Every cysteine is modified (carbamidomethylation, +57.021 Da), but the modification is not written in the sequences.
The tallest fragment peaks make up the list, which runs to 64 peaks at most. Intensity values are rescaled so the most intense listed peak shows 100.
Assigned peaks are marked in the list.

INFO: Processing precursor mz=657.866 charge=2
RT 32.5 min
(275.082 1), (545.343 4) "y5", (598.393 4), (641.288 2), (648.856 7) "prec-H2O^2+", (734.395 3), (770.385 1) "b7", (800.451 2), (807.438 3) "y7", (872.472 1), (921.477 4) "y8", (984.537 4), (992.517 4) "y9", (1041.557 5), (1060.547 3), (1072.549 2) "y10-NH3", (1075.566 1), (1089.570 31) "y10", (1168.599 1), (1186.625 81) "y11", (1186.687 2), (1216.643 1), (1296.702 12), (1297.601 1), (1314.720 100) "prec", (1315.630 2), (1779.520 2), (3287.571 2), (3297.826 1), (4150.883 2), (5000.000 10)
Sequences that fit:
- KPPANFDSIVAR [99%]
Calculated monoisotopic mass: 1313.7092 Da
Intensity explained: 79%
Observed mass: 1313.717 Da

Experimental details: This one is from Adineta vaga. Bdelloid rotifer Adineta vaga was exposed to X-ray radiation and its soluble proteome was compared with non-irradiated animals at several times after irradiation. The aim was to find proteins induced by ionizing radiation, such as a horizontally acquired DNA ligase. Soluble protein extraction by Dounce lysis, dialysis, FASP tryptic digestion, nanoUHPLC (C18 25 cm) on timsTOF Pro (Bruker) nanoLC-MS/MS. The sample: material: whole animal soluble protein extract. Proteins were proteolysed with trypsin. MS/MS acquired on timsTOF Pro.